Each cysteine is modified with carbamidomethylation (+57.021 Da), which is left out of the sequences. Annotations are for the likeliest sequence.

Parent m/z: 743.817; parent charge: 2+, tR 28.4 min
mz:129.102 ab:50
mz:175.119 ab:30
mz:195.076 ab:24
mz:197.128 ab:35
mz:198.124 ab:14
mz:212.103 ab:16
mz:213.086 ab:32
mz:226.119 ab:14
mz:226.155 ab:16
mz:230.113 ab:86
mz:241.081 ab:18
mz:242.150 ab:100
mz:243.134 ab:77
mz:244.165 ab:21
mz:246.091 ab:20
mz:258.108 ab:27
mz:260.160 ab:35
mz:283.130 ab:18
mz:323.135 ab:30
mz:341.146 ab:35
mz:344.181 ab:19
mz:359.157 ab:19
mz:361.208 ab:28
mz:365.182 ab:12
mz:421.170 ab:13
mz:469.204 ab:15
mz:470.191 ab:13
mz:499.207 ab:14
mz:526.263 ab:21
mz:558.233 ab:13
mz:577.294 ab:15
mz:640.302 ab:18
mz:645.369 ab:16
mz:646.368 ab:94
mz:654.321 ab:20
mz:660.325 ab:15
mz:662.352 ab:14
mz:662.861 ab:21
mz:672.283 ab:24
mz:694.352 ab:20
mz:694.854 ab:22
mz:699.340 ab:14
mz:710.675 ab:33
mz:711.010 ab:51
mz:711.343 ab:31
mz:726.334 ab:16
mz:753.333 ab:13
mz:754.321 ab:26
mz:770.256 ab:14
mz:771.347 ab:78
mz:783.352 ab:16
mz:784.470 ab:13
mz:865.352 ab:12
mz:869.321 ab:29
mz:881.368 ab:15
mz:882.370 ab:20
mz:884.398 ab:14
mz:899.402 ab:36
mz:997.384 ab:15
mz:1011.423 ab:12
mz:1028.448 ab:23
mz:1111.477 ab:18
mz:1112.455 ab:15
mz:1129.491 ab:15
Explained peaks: {"260.160": "y2 +QI", "361.208": "y3 +T", "246.091": "b2 +MN", "770.256": "b6", "869.321": "b7 +V", "997.384": "b8 +Q", "242.150": "y2-H2O", "243.134": "y2-NH3", "344.181": "y3-NH3", "558.233": "b5-H3PO4", "672.283": "b6-H3PO4", "771.347": "b7-H3PO4", "899.402": "b8-H3PO4", "1028.448": "b9-H3PO4", "1129.491": "b10-H3PO4", "341.146": "int. QET-H2O", "359.157": "int. QET"}
Plausible peptides:
  MNS(ph)KDNVQETQI | 99%
Mods: phosphorylation on S3
Chemical formula: C56H96N17O26PS
Monoisotopic mass: 1485.6171 Da
Share of listed intensity explained: 35%
Bonds covered: 6 of 11
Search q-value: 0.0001
Taxon: Mus musculus
Stretches of unproven order: M1-N2, S3-N6, Q11-I12

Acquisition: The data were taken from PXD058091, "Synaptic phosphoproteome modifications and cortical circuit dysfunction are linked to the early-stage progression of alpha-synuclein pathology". Material from Mus musculus was analysed. Sample details: strain: C57; material: sensorimotor cortex homogenate; treatment: alpha-synuclein preformed fibrils; time: 3 months post-injection; extract: phosphopeptide enrichment (PolyMAC). The peptides result from digestion with trypsin. Note that the data were acquired on Orbitrap Fusion Lumos with HCD fragmentation.